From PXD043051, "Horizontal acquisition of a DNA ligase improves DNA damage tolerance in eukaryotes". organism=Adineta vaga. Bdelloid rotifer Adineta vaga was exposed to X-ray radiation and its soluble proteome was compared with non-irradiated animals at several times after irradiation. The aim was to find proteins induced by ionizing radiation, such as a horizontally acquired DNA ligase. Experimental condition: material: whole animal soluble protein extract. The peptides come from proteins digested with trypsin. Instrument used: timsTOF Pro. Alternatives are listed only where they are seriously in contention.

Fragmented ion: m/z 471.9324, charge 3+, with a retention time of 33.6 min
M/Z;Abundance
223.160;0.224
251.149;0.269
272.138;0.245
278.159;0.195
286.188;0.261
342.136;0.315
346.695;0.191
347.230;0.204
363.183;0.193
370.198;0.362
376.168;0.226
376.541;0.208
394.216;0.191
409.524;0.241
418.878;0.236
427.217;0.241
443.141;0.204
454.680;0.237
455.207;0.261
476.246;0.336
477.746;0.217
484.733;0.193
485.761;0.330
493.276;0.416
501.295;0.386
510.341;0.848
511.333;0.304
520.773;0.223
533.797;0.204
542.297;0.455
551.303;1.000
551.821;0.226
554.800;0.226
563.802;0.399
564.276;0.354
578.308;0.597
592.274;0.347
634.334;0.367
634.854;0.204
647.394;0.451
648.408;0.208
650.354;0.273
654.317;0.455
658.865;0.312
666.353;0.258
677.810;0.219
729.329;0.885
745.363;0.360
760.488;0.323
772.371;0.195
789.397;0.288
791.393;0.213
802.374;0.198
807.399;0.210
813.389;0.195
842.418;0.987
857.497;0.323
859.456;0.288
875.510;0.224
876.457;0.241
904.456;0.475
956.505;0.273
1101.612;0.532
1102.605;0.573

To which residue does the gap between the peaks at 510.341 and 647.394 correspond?
Gap of 137.053 observed, consistent with residue mass 137.059 for histidine (H).

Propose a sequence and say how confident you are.
1. PSKPEDLHHLIK, near certain, 99%

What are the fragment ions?
int LHHL	501.30
y4	510.34
y9-H2O²⁺	542.30
y9²⁺	551.30
int PEDLH	592.27
b11²⁺	634.33
y5	647.39
y11-NH3²⁺	650.35
b6	654.32
y11²⁺	658.87
int PEDLHH	729.33
y6	760.49
y7-H2O	857.50
y7	875.51
a8	876.46
b8	904.46
y9	1101.61

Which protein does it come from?
Small ribosomal subunit protein uS15 (EDS130_LOCUS30007, A0A816GLX3, Adineta ricciae), residues 82 to 93 (not unique: other genes encoding it, 2).

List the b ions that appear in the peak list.
b6, b8 and b11.